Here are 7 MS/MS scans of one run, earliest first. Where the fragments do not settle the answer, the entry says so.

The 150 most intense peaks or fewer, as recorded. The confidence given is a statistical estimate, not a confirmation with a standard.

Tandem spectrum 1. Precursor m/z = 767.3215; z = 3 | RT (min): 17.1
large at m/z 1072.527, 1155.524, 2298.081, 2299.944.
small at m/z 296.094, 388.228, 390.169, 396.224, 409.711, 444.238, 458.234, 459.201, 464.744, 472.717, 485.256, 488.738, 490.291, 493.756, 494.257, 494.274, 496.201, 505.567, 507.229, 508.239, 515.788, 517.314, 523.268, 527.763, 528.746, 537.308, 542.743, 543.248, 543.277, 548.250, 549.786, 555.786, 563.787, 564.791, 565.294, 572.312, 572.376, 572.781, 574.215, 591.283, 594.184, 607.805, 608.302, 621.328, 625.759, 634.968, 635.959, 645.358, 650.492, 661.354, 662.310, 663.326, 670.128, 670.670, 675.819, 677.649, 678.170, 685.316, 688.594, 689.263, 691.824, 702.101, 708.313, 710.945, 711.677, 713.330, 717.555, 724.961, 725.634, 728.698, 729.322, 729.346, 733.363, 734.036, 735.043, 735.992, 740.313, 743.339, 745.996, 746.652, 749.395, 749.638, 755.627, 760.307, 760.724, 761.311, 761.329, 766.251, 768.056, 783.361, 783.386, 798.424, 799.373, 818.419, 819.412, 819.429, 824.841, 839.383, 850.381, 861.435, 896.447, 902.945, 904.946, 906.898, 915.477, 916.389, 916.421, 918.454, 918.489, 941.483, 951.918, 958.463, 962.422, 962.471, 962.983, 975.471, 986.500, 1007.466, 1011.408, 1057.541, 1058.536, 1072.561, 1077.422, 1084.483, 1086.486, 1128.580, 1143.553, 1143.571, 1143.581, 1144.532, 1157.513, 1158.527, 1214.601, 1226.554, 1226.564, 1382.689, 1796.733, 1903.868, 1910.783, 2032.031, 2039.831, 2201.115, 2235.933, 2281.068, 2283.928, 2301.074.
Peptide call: M(ox)LENTDNSS(ph)PSTEHSQGLEK (less likely, 25%); M(ox)LENTDNSSPSTEHS(ph)QGLEK (less likely, 15%); M(ox)LENTDNSSPS(ph)TEHSQGLEK (less likely, 5%); M(ox)LENTDNSSPST(ph)EHSQGLEK (less likely, 5%)
These differ only in where the modification sits.
Peak identities (first sequence):
- b3, 390.169
- y6, 661.354
- precursor-H2O+++, 761.329
- y7, 798.424
- y15-H3PO4++, 799.373
- y17-H3PO4++, 906.898
- y18-H2O++, 1011.408
- b19++, 1077.422
- y16, 1796.733
- y17, 1910.783
- y18, 2039.831
- precursor, 2299.944

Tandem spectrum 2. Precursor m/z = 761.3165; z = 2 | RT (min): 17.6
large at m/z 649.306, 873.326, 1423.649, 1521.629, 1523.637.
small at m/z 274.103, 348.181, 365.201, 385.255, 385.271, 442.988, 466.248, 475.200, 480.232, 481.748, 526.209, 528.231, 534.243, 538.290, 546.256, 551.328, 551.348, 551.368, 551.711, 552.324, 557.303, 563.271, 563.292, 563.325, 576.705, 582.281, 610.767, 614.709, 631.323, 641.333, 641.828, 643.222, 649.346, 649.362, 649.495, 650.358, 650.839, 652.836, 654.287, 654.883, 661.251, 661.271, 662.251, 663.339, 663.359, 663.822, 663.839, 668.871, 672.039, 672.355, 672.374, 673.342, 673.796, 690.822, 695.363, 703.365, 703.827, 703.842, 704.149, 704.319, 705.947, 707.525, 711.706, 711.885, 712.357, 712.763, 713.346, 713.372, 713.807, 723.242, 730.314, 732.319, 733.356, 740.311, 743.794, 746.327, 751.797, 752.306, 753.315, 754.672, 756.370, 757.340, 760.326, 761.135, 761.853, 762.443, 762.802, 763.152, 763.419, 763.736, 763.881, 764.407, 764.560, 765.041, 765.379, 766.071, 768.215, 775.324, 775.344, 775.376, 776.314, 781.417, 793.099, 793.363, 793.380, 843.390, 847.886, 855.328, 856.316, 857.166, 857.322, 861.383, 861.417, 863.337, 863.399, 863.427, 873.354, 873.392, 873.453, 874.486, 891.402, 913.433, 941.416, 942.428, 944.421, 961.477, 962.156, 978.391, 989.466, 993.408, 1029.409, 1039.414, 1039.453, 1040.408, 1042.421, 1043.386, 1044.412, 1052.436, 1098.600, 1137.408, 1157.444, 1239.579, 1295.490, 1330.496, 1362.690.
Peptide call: ARHDT(ph)PDPS(ph)PLR (highly likely, 90%)
Share of listed intensity explained: 47%
Peak identities:
- b3-NH3, 348.181
- b3, 365.201
- y3, 385.255
- b4, 480.232
- y4-H2O, 534.243
- y5-H3PO4, 551.328
- b5-H3PO4, 563.271
- y5, 649.306
- b5, 661.251
- y6-H2O, 746.327
- precursor-H2O++, 752.306
- y7-H3PO4, 763.419
- b7-H3PO4, 775.344
- y7, 861.383
- b7, 873.326
- y8-H3PO4, 944.421
- b11-NH3, 1330.496
- precursor, 1521.629

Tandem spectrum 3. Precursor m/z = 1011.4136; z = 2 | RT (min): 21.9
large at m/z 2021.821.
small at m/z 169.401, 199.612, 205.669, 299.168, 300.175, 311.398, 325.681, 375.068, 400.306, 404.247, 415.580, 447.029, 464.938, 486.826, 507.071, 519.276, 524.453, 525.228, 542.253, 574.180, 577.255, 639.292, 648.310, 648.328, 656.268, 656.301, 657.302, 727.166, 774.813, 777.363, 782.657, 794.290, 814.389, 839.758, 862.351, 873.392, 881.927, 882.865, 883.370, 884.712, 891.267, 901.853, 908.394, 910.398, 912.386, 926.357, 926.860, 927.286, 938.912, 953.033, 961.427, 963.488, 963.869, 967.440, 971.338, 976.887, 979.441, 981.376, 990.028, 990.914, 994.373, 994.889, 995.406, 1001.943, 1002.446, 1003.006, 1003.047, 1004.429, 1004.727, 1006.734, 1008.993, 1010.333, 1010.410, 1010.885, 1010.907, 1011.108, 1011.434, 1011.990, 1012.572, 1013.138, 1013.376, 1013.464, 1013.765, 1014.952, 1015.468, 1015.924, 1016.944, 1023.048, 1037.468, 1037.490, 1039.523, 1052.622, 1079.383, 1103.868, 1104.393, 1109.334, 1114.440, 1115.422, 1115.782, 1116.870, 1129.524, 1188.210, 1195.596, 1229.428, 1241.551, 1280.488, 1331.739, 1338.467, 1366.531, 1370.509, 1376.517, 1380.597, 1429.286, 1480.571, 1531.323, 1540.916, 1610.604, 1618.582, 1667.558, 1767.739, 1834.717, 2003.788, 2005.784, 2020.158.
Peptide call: AVQNENSY(ph)QMEEDGSLK (more likely than not, 70%); AVQNENS(ph)YQMEEDGSLK (less likely, 20%)
These differ only in where the modification sits.
Peak identities (first sequence):
- b3, 299.168
- y4, 404.247
- y5, 519.276
- b5-NH3, 525.228
- b5, 542.253
- y6, 648.328
- b6, 656.301
- y7, 777.363
- y8, 908.394
- y15++, 926.357
- y15++ isotope, 926.860
- b9, 1114.440
- y11, 1366.531
- y12, 1480.571
- b13, 1618.582
- y15-NH3, 1834.717
- precursor, 2021.821

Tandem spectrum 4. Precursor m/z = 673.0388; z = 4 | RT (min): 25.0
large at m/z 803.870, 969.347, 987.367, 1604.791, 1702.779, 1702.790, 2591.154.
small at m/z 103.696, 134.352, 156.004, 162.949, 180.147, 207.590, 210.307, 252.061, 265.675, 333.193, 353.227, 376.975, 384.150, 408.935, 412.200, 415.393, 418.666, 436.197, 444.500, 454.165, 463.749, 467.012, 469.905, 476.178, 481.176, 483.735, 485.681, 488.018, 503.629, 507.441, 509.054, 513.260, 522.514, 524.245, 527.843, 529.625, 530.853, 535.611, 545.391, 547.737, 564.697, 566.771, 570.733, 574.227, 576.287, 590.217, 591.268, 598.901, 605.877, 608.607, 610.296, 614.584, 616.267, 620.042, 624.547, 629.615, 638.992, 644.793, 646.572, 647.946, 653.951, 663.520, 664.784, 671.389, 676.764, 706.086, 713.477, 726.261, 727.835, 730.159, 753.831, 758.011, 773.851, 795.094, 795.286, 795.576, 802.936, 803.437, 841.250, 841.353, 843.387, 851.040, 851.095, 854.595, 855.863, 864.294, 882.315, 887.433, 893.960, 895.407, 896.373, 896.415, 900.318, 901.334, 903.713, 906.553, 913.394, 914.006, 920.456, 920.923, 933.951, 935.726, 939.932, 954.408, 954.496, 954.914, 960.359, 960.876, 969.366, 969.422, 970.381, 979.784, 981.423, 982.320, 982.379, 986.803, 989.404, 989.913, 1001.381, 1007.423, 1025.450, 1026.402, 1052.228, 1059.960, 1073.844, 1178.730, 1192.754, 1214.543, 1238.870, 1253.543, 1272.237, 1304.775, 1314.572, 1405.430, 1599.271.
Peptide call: TRS(ph)WDSSSPVDRPEPEAAS(ph)PTTR (about even, 50%); T(ph)RSWDSSSPVDRPEPEAAS(ph)PTTR (less likely, 25%); TRS(ph)WDSSSPVDRPEPEAASPTT(ph)R (less likely, 5%); TRS(ph)WDSSSPVDRPEPEAASPT(ph)TR (less likely, 5%)
These differ only in where the modification sits.
Peak identities (first sequence):
- int(WDSS), 476.178
- b4-H3PO4, 513.260
- b5, 726.261
- y13++, 753.831
- b6-H2O, 795.286
- y15-NH3++, 843.387
- b7-H2O, 882.315
- y16++, 895.407
- b7, 900.318
- b8-H2O, 969.347
- b8, 987.367
- b17++, 989.404
- b17++ isotope, 989.913
- y15-H3PO4, 1604.791
- y15, 1702.779

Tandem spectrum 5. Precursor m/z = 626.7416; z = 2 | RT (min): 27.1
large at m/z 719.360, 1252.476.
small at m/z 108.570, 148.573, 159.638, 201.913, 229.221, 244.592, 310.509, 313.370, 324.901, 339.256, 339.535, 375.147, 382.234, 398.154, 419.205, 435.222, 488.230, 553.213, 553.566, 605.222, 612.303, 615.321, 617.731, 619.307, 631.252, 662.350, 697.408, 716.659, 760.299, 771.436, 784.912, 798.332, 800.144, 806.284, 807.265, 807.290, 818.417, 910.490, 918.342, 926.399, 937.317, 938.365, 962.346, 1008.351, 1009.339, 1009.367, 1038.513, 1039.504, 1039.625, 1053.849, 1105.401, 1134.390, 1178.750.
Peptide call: FPAMSDAY(ph)DR (highly likely, 90%)
Share of listed intensity explained: 49%
Peak identities:
- y9++, 553.213
- precursor-H2O++, 617.731
- b6-H2O, 631.252
- y6, 806.284
- y6 isotope, 807.290
- y7, 937.317
- y8, 1008.351
- y9, 1105.401
- precursor, 1252.476

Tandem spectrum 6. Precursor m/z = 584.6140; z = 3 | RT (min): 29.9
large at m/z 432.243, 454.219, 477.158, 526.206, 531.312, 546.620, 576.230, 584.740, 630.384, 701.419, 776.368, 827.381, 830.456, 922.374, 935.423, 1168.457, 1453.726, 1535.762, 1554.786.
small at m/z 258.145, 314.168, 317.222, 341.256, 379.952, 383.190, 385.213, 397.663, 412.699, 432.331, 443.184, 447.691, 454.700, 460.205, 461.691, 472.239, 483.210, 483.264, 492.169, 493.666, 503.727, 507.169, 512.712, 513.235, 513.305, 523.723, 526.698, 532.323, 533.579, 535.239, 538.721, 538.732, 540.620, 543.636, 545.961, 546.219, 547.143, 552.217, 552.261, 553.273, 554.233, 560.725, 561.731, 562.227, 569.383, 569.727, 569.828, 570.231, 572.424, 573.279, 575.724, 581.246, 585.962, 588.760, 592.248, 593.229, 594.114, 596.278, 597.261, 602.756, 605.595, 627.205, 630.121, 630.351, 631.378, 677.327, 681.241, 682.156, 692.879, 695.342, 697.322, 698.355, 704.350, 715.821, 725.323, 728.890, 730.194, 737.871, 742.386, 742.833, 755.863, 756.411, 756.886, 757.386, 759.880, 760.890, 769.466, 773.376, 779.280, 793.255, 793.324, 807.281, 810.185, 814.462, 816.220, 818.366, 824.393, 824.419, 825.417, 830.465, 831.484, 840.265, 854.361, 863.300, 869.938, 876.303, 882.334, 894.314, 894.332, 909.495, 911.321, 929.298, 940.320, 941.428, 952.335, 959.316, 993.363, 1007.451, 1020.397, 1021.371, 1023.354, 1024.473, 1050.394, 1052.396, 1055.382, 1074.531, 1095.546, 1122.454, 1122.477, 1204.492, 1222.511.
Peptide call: VTS(ph)RGPDEEAVVDLGK (highly likely, 85%); VT(ph)SRGPDEEAVVDLGK (less likely, 10%)
These differ only in where the modification sits.
Share of listed intensity explained: 32%
Peak identities (first sequence):
- y3, 317.222
- int(AVVD), 385.213
- b8-H3PO4++, 412.699
- y4, 432.243
- b8++, 461.691
- b5-H3PO4, 483.264
- y5-H2O, 513.305
- b9++, 526.206
- y5, 531.312
- b10++, 561.731
- b5, 581.246
- b11-NH3++, 602.756
- y6, 630.384
- b7-H3PO4, 695.342
- y7, 701.419
- y14++, 776.368
- b7, 793.324
- y15-NH3++, 818.366
- b8-H3PO4, 824.393
- y8, 830.465
- b8, 922.374
- b10-H3PO4, 1024.473
- y10, 1074.531
- b10, 1122.454
- b11-NH3, 1204.492
- y14-H3PO4, 1453.726
- y15-H3PO4, 1554.786

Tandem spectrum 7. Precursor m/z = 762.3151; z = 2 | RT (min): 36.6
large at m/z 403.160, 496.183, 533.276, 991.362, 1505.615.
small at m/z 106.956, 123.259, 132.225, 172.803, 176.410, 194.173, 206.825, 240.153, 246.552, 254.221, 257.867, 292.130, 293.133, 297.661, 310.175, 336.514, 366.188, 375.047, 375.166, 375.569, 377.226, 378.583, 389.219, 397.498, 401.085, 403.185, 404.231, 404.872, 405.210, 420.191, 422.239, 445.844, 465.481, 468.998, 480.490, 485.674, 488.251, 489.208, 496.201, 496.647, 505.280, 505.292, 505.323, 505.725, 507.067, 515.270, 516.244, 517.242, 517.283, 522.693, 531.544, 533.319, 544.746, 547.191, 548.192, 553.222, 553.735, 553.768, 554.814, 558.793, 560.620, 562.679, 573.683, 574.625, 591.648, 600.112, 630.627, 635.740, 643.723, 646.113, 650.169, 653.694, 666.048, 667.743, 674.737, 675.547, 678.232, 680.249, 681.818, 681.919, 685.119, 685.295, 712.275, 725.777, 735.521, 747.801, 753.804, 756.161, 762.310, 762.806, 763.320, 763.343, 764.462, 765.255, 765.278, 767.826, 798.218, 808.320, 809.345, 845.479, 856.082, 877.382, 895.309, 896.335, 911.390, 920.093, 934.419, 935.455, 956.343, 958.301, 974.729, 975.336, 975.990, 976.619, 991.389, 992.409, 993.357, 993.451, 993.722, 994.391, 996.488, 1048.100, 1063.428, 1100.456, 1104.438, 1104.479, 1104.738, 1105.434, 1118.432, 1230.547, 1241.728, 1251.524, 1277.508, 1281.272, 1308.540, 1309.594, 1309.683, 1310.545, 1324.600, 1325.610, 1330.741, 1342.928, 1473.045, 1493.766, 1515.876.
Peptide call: QSGFLPESMY(ph)ER (almost certain, 99%)
Share of listed intensity explained: 37%
Peak identities:
- int(SGF), 292.130
- b4-NH3, 403.160
- b4, 420.191
- y7++, 496.183
- a5, 505.280
- b5-H2O, 515.270
- b5-NH3, 516.244
- b5, 533.276
- y3, 547.191
- y4, 678.232
- precursor-NH3++, 753.804
- y5, 765.255
- y7, 991.362
- y8, 1104.438
- y8 isotope, 1105.434
- y9, 1251.524
- y10, 1308.540

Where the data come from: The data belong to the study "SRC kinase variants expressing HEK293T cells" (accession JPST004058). The sample was prepared from Homo sapiens. The peptides come from proteins digested with trypsin.